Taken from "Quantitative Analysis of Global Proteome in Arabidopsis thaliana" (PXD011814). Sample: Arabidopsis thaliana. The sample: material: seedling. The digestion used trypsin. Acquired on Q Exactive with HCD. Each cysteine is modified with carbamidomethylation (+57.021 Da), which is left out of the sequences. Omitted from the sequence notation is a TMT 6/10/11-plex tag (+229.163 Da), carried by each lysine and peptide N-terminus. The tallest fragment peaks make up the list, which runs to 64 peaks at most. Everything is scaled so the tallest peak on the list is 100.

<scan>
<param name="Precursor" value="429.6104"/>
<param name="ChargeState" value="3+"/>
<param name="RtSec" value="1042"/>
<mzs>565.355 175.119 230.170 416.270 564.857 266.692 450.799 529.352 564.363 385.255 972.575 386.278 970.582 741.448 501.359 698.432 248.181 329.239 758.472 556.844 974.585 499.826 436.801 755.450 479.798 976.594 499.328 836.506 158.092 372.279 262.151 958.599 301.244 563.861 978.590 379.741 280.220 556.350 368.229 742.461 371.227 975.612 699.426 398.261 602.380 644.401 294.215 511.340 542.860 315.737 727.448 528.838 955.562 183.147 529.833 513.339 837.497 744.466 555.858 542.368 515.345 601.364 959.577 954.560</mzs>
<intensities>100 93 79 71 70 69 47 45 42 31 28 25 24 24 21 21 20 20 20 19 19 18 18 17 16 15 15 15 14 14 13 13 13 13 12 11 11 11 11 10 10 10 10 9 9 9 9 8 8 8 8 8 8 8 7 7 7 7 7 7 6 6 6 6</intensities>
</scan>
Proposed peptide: VSIPEKR (highly likely, 95%)
Modifications: only the fixed ones; Theoretical neutral mass: 1285.8124 Da; Error: -2.3 ppm; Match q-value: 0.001; Measured neutral mass: 1285.809 Da
Annotated peaks: 175.119 is y1, 230.170 is intact tag, 416.270 is b2, 266.692 is y2++, 529.352 is b3, 741.448 is y4-NH3, 501.359 is a3, 329.239 is b1, 758.472 is y4, 755.450 is b5, 479.798 is y6++, 158.092 is y1-NH3, 301.244 is a1, 379.741 is y4++, 371.227 is y4-NH3++, 398.261 is b2-H2O, 511.340 is b3-H2O, 515.345 is y2-NH3